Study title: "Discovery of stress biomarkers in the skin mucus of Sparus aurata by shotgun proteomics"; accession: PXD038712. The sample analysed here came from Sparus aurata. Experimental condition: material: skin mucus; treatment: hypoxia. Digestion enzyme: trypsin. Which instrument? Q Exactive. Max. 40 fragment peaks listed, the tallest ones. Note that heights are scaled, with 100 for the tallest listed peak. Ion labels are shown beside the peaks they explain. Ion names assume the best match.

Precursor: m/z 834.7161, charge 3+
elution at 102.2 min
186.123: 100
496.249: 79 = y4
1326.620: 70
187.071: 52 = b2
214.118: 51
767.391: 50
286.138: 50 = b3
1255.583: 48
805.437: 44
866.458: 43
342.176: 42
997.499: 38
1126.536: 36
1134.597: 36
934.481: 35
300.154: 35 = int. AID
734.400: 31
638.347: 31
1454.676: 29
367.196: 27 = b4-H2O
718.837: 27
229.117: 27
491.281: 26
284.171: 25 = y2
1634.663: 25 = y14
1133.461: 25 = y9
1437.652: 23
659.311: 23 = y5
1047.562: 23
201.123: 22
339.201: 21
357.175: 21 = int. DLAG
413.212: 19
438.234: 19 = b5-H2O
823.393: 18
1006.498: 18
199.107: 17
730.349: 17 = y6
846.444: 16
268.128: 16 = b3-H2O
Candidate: EGVVAIDLAGDESLNC[Carbamidomethyl]EAYPDHK
Reliability: 90%
Modifications: carbamidomethylation on C16
Formula: C106H164N28O40S
Theoretical neutral mass: 2501.1380 Da
Precursor mass error: -4.6 ppm
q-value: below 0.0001
Source protein: Adenosine deaminase (ADA, A0A671UZQ4)
Precursor neutral mass: 2501.126 Da
Residues whose order the peaks leave open: E1-G2, V4-A9, G10-L14, N15-E17, P20-D21, H22-K23